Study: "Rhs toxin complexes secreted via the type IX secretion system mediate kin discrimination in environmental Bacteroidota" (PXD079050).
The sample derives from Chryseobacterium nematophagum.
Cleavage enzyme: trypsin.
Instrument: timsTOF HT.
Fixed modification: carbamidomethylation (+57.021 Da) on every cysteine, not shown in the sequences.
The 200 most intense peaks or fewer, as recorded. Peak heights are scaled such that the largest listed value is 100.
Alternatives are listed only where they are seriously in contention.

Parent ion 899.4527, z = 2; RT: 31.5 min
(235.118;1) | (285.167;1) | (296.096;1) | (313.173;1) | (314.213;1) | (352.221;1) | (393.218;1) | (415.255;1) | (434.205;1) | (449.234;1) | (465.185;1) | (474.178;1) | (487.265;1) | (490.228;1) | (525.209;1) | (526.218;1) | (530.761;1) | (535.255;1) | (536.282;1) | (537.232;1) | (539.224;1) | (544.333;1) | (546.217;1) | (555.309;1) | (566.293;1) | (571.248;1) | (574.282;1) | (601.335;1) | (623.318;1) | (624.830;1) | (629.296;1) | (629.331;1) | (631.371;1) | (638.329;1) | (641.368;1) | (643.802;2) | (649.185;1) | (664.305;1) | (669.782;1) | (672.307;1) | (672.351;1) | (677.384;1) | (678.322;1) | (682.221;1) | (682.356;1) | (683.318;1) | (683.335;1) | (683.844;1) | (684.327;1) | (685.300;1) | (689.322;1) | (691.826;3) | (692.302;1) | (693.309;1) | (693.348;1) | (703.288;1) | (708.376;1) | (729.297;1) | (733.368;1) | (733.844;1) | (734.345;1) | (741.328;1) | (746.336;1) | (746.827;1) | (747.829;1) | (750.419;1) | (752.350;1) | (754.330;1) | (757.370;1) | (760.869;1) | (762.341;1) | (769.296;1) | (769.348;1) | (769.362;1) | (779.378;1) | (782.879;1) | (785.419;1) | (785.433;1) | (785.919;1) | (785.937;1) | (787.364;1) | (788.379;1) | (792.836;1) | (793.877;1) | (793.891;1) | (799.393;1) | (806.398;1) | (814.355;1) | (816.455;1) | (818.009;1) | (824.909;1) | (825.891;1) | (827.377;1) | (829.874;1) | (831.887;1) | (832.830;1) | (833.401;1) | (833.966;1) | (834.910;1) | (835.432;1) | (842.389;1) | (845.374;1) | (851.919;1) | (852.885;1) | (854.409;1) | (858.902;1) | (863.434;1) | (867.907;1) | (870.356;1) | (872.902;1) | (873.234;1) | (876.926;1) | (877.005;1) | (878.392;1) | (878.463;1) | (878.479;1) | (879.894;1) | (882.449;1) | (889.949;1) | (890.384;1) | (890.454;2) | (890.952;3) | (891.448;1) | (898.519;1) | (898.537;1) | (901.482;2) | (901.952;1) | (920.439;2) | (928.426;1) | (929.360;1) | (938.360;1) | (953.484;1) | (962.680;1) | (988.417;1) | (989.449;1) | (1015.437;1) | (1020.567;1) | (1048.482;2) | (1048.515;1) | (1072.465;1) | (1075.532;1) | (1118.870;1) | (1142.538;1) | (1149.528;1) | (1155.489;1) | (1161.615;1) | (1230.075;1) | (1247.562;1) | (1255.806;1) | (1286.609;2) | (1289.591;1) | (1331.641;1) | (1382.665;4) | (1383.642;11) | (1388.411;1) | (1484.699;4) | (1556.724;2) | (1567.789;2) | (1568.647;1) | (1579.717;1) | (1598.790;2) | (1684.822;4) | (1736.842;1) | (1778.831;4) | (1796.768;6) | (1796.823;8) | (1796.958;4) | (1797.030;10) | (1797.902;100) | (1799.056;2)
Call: ISLTPHTGASTLEAQ[Deamidated]DR 0.65
Fragment assignments: 490.228 (y4), 833.401 (y7), 920.439 (y8), 1048.482 (y10), 1149.528 (y11), 1286.609 (y12), 643.802 (y12 2+), 1383.642 (y13), 1484.699 (y14), 799.393 (y15 2+), 1684.822 (y16), 314.213 (b3), 415.255 (b4), 750.419 (b7), 878.479 (b9), 683.318 (y13-H2O 2+), 733.844 (y14-H2O 2+), 1161.615 (b12-H2O), 890.454 (p-H2O 2+), 890.952 (p-NH3 2+), 1797.902 (p), 734.345 (y14-H2O 2+ 13C), 891.448 (p-NH3 2+ 13C)